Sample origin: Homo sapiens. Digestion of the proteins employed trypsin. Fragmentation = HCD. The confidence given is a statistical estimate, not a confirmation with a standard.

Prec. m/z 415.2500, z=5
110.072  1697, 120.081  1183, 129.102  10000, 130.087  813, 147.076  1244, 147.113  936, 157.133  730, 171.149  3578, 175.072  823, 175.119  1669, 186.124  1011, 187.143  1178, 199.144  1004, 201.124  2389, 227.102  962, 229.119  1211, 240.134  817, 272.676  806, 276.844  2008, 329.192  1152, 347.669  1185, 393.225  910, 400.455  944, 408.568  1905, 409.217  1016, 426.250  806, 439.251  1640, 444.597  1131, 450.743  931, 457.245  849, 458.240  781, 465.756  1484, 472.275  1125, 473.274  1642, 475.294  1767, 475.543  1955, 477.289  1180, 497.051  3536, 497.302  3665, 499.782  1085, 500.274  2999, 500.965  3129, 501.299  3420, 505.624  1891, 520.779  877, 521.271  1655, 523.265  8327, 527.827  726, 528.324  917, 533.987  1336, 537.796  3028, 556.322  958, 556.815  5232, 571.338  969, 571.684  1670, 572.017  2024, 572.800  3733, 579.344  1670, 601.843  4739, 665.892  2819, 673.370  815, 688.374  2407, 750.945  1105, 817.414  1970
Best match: SSGKLVAVKKMDLRKQQR (99%)
Theoretical neutral mass: 2071.2048 Da; Explained intensity: 27%; Cleavages seen: 11 of 17; Source protein: Serine/threonine-protein kinase PAK 4 (PAK4, O96013); Location: 342-359
Interpreted peaks: 147.076 a2; 175.072 b2; 175.119 y1; 276.844 y6+++; 472.275 y7++; 473.274 b5; 477.289 y11+++; 500.965 y12+++; 501.299 y12+++ isotope; 533.987 y13+++; 537.796 y8++; 571.684 y14+++; 572.017 y14+++ isotope; 601.843 y9++; 665.892 y10++; 750.945 y12++